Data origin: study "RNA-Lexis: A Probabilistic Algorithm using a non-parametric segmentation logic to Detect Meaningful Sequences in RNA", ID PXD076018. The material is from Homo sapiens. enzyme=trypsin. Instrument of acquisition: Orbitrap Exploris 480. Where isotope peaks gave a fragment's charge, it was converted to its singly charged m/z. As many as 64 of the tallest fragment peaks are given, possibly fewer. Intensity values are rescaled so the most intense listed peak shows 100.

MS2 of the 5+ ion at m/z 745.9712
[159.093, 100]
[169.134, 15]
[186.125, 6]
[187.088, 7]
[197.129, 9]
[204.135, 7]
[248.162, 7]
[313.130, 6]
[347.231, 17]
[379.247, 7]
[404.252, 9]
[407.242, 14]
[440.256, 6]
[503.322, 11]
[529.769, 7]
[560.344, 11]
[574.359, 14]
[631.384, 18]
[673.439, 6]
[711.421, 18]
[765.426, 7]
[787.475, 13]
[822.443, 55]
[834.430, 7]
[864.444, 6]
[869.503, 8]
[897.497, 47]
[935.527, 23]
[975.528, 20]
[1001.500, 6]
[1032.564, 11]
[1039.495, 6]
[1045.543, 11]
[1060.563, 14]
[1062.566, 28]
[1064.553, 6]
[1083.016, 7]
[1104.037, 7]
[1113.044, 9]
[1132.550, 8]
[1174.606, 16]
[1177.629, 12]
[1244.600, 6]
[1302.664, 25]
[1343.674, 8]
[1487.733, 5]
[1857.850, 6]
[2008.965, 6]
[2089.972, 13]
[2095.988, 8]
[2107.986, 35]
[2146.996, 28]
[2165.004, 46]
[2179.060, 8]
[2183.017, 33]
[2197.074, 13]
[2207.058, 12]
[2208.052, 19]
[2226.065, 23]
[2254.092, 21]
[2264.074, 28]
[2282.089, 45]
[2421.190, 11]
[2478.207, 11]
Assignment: LGVHPLSC[+57.0215]HGWVLGEH[+57.0215]GDSSVPVWSGMNVAGVSLK - 0.50; alternatively LGVHPLSC[+57.0215]HGWVLGE[+57.0215]HGDSSVPVWSGMNVAGVSLK - 0.15; alternatively LGVHPLSC[+57.0215]HGWVLGEHGD[+57.0215]SSVPVWSGMNVAGVSLK - 0.10; alternatively other - 0.25
Neutral mass: 3724.820 Da
Peak identities, assuming the first: 159.09 = W immonium, 2165.00 = b20-H2O, 2282.09 = b21, 2183.02 = b20, 2264.07 = b21-H2O, 1062.57 = y11, 2254.09 = a21, 975.53 = y10, 347.23 = y3, 169.13 = int VP-CO, 407.24 = b4, 574.36 = y6, 787.48 = y8, 2478.21 = b23, 1045.54 = y11-NH3, 503.32 = y5, 197.13 = int VP, 2095.99 = b19, 1132.55 = b21-H2O^2, 1343.67 = b12, 529.77 = b10^2, 379.25 = a4, 1083.02 = b20-H2O^2, 1039.50 = b19-H2O^2, 2008.97 = b18, 864.44 = b8, 1244.60 = b11, 1001.50 = b9